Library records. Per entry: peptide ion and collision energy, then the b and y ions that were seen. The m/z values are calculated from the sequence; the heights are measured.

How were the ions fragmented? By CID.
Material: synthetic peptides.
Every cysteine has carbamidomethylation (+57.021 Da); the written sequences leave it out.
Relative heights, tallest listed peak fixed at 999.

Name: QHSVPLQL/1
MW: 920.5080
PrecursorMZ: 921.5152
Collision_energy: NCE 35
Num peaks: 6
452.225 120 b4
470.297 999 y4
569.366 70 y5
656.398 40 y6
662.362 40 b6
790.421 160 b7

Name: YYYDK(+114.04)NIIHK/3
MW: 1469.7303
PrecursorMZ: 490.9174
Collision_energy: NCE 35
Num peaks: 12
284.172 10 y2
327.134 90 b2
397.256 30 y3
433.764 90 y6^2
481.206 50 b6^2
510.340 10 y4
537.748 10 b7^2
572.809 999 y8^2
605.224 20 b4
624.383 10 y5
654.341 240 y9^2
662.820 20 b9^2

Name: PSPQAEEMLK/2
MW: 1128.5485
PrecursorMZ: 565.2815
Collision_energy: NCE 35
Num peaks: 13
185.092 30 b2
391.237 20 y3
473.239 999 y8^2
516.755 50 y9^2
520.280 20 y4
610.283 10 b6
649.323 20 y5
720.360 60 y6
739.326 10 b7
848.418 20 y7
945.471 230 y8
983.450 10 b9
1032.503 20 y9

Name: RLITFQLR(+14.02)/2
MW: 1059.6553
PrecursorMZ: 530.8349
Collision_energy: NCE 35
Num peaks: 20
189.135 380 y1
270.192 40 b2
289.176 10 y4^2
302.219 999 y2
316.200 30 b5^2
339.700 20 y5^2
380.229 30 b6^2
383.277 110 b3
396.242 20 y6^2
430.277 70 y3
436.771 40 b7^2
452.784 60 y7^2
484.324 160 b4
577.346 60 y4
631.393 150 b5
678.393 200 y5
759.451 410 b6
791.477 310 y6
872.535 609 b7
904.561 430 y7

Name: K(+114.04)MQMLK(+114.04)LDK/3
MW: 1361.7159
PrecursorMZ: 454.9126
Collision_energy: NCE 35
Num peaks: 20
147.113 80 y1
251.626 20 b3^2
262.140 330 y2
309.184 130 y4^2
317.146 50 b4^2
365.727 170 y5^2
374.186 260 b2
375.224 629 y3
431.247 130 y6^2
495.276 589 y7^2
502.244 240 b3
551.299 310 b7^2
560.796 40 y8^2
608.812 280 b8^2
617.362 999 y4
633.285 470 b4
730.446 230 y5
746.369 180 b5
861.486 100 y6
989.545 10 y7

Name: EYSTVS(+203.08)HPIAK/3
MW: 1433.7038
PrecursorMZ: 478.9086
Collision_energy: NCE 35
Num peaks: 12
147.113 30 y1
218.150 20 y2
283.176 100 y5^2
293.113 170 b2
428.287 340 y4
504.219 20 b7^2
528.290 130 y8^2
565.346 50 y5
571.806 999 y9^2
580.261 20 b5
653.338 80 y10^2
855.457 20 y6

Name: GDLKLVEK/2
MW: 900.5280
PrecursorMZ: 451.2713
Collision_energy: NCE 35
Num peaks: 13
147.113 40 y1
276.155 30 y2
286.140 10 b3
365.247 999 y6^2
375.224 40 y3
414.235 20 b4
422.761 50 y7^2
488.308 140 y4
527.319 30 b5
616.403 90 y5
626.387 50 b6
729.487 30 y6
755.430 80 b7

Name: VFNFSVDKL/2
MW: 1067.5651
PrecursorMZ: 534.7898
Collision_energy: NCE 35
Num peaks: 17
247.144 280 b2
260.197 90 y2
361.187 170 b3
375.224 130 y3
411.721 60 y7^2
469.243 270 b8^2
474.292 100 y4
485.256 150 y8^2
508.255 170 b4
561.324 290 y5
595.287 50 b5
694.356 80 b6
708.393 310 y6
809.383 180 b7
822.436 999 y7
937.478 230 b8
969.504 140 y8

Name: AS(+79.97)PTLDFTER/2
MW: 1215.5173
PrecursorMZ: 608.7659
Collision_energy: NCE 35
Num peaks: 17
175.119 20 y1
239.043 100 b2
304.162 50 y2
390.698 20 y6^2
405.209 120 y3
437.143 20 b4
441.222 40 y7^2
489.748 999 y8^2
550.227 110 b5
552.278 280 y4
573.247 100 y9^2
665.254 110 b6
667.305 579 y5
780.389 150 y6
881.436 60 y7
978.489 330 y8
1042.413 20 b9

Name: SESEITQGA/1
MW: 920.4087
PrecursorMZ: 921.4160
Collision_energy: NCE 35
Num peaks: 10
304.114 10 b3
376.183 290 y4
433.157 100 b4
489.267 80 y5
546.241 310 b5
618.309 20 y6
647.288 450 b6
705.341 150 y7
775.347 999 b7
832.368 529 b8